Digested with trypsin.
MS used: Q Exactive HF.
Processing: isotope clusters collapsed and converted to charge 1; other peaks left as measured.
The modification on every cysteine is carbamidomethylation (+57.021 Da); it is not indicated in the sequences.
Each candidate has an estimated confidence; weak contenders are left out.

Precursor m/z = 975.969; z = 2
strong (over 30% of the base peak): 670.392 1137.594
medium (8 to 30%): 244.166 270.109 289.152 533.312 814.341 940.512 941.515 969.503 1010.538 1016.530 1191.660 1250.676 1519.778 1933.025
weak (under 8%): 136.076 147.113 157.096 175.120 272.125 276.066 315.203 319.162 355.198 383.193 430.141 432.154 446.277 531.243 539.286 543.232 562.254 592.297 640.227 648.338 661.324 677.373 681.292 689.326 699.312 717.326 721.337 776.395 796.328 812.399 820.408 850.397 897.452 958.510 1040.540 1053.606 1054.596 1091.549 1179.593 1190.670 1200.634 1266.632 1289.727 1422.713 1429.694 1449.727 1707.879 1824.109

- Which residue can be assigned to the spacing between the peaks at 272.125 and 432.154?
  The observed gap, 160.029, agrees with the residue mass of cysteine (C) with carbamidomethylation, 160.031.

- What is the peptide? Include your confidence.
  GVDCPGDLPAPSDPGLVER
Assignment confidence: near certain, 99%

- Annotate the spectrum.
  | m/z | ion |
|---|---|
| 670.392 | y6 |
| 1137.594 | y11 |
| 1519.778 | y15 |
| 969.503 | y9 |
| 1250.676 | y12 |
| 270.109 | PGD internal |
| 814.341 | b8 |
| 383.193 | PGDL internal |
| 175.120 | y1 |
| 1040.540 | y10 |
| 430.141 | DCPG internal |
| 272.125 | b3 |
| 276.066 | DC internal |
| 1422.713 | y14 |
| 796.328 | b8-H2O |
| 432.154 | b4 |
| 157.096 | b2 |